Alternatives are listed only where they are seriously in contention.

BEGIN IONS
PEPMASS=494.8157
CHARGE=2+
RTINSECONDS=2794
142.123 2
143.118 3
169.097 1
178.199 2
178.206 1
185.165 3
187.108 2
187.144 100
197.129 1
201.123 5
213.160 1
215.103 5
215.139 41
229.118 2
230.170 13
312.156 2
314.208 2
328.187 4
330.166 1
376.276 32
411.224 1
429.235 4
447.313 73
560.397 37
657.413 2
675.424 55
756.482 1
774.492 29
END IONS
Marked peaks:
376.276 → y1
447.313 → y2
560.397 → y3
675.424 → y4
774.492 → y5
215.139 → b2
314.208 → b3
429.235 → b4
657.413 → y4-H2O
756.482 → y5-H2O
197.129 → b2-H2O
411.224 → b4-H2O
187.144 → a2
185.165 → int. LV-CO
187.108 → int. VD-CO
201.123 → int. DI-CO
213.160 → int. LV
215.103 → int. VD
229.118 → int. DI
328.187 → int. LVD
230.170 → tag ion
Call: TLVDIAK(+229.16)
Probability correct: 0.98
Also possible: none close
PTMs: a TMT 6/10/11-plex tag on K7
Chemical formula: C42[13C]4H82N9[15N]O13
Intensity explained: 97%
Bond coverage: 5 of 6
Observed mass: 987.617 Da
Order not fixed by the main ion series: T1-L2

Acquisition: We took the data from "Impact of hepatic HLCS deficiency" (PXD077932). The sample is from Mus musculus. Experimental condition: run type: fraction series; material: liver; genotype: Hlcs floxed; time: 24 h fasted; tmt mix: eGFP-injected control and iCre-injected Hlcs liver knockout; fraction: 16. The peptides result from digestion with trypsin. The spectra come from Orbitrap Fusion Lumos, and fragmentation was by HCD.